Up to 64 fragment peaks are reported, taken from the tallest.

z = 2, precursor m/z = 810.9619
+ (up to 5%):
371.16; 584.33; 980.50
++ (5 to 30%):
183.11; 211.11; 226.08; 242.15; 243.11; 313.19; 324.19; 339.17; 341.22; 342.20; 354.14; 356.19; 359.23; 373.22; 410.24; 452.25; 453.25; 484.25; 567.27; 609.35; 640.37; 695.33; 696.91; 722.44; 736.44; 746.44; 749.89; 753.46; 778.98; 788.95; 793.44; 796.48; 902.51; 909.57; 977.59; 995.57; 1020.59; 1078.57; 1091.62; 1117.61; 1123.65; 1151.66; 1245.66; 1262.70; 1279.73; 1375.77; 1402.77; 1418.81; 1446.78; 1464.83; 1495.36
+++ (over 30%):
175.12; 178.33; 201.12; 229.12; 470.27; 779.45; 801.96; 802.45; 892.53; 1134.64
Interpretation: EVLQNQLGIRPPTR
Conf.: near certain
PTMs: none
Monoisotopic mass: 1619.9107 Da
Mass error: -0.9 ppm
Share of listed intensity explained: 77%
Bonds covered: 9 of 13
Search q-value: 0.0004
Precursor neutral mass: 1619.909 Da
Residues whose order the peaks leave open: Q4-Q6, G8-I9, P12-T13
Identified fragments: y1 (175.12), a2 (201.12), b2-H2O (211.11), b2 (229.12), int LQ (242.15), int QN (243.11), b3-H2O (324.19), int VLQ (341.22), b3 (342.20), y3-NH3 (356.19), int QNQ (371.16), y3 (373.22), b4-H2O (452.25), y4-NH3 (453.25), y4 (470.27), int LQNQ (484.25), b5-NH3 (567.27), y5-NH3 (609.35), y11(2+) (640.37), b6-NH3 (695.33), y12(2+) (696.91), y6-NH3 (722.44), y13(2+) (746.44), y7-NH3 (779.45), y7 (796.48), precursor-H2O(2+) (801.96), precursor-NH3(2+) (802.45), y8-NH3 (892.53), y8 (909.57), b9 (995.57), y9-NH3 (1020.59), b10-NH3 (1134.64), b10 (1151.66), y11-NH3 (1262.70), y11 (1279.73), y12-NH3 (1375.77), a13 (1418.81), b13 (1446.78)

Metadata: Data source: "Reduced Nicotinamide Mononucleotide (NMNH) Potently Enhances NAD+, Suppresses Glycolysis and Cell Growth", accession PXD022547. Organism of origin: Homo sapiens. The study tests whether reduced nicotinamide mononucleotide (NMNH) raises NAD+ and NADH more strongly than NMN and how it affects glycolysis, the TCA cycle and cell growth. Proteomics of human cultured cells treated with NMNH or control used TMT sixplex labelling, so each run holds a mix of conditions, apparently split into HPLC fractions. Digestion enzyme: trypsin. Mass spectrometer: Orbitrap Fusion Lumos. Fragmentation method: HCD.